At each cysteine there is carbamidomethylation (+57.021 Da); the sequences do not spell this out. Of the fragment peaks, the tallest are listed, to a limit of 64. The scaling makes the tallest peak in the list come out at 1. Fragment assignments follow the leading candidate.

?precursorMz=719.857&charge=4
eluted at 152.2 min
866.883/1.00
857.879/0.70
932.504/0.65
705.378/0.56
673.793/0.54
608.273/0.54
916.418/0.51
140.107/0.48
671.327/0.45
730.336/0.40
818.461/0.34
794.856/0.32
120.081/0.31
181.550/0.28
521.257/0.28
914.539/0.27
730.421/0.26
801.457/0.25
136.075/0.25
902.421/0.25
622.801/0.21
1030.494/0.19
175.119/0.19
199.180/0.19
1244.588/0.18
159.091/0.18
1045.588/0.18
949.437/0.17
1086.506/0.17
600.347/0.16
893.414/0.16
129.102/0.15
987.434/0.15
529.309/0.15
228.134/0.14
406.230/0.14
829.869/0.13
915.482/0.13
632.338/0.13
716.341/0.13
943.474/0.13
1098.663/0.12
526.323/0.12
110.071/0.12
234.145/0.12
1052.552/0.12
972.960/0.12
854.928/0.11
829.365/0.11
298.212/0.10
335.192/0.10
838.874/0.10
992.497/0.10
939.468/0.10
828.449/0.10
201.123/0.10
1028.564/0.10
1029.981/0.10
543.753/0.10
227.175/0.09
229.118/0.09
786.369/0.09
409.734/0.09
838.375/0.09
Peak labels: 234.15 is y2 +SK, 335.19 is y3 +T, 406.23 is y4 +A, 521.26 is y5 +D, 705.38 is y6 +K(+56.03), 818.46 is y7 +L, 409.73 is y7++, 932.50 is y8 +N, 1045.59 is y9 +I, 786.37 is b7, 949.44 is b8 +Y, 1086.51 is b9 +H, 543.75 is b9++, 608.27 is b10++ +E, 673.79 is b11++ +M, 730.34 is b12++ +I, 794.86 is b13++ +E, 838.38 is b14++ +S, 866.88 is b15++ +G, 916.42 is b16++ +V, 972.96 is b17++ +I, 1029.98 is b18++ +N, 129.10 is y1-H2O, 915.48 is y8-NH3, 1028.56 is y9-NH3, 829.37 is b14-H2O++, 857.88 is b15-H2O++, 201.12 is DL-CO internal, 228.13 is IN internal, 229.12 is DL internal, 298.21 is LK(+56.03) internal, 110.07 is Imm-H, 136.08 is Imm-Y, 829.87 is b14-H2O++ 13C, 838.87 is b14++ 13C
ID: TREGNDLYHEMIESGVINLK(+56.03)DATSK
Reliability: probable
Chemical formula: C122H198N34O44S; Bonds covered: 17 of 24; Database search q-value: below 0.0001; Protein: ATP synthase F(1) complex subunit beta, mitochondrial (ATP5F1B, P06576); Residues: 240-264; Species: Homo sapiens

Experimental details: The study covers Escherichia coli and Homo sapiens. The study tests whether pre-fixing cells with 4% formaldehyde, optionally followed by Triton X-100 permeabilization, preserves cell structure and improves in situ protein labeling and crosslinking for crosslinking mass spectrometry. These runs are monovalent NHS-ester labeling experiments in A549 lung carcinoma cells, comparing live cells with formaldehyde-fixed and fixed plus permeabilized cells, to measure the percent of the proteome labeled. Live, formaldehyde-fixed or fixed+permeabilized A549 cells labeled with 1 mM NHS ester for 30 min, Tris-quenched, formaldehyde reversed by boiling, SP3 cleanup, trypsin digest, C18 ZipTip; nanoLC C18 50 cm, Orbitrap Eclipse DDA stepped HCD. Recorded for this sample: strain: A549; material: cells; treatment: 4% formaldehyde fixation; dose: 1 mM labeling reagent; time: 30 min labeling; medium: Ham's F-12K with 10% FBS. The proteins had been digested by trypsin. The instrument in this experiment was Orbitrap Eclipse; ions were fragmented by HCD.